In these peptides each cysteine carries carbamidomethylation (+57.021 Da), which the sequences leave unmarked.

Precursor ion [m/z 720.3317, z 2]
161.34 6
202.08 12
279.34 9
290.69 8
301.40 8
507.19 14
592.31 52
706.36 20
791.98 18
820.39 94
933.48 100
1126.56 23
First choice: SSSNMINNPSNFK
Conf.: 0.90
Modifications: none
Calculated mass: 1438.6511 Da
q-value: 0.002
Protein's organism: Plasmodium falciparum
Fragment annotation: 202.08 (int. SN); 507.19 (b(5)); 592.31 (y(5)); 706.36 (y(6)); 820.39 (y(7)); 933.48 (y(8))

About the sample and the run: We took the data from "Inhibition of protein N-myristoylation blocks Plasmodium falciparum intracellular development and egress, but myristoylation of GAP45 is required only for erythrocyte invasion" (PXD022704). The analysed material came from Plasmodium falciparum 3D7. The sample: strain: 3D7; material: schizont-stage parasites (saponin-lysed infected erythrocytes); treatment: vehicle (DMSO); time: 11 hours labelling, 34 to 45 hours post-invasion; medium: RPMI 1640 with Albumax II; extract: YnMyr-labelled proteins, neutravidin enriched. Digestion was done with trypsin. Spectra from Q Exactive.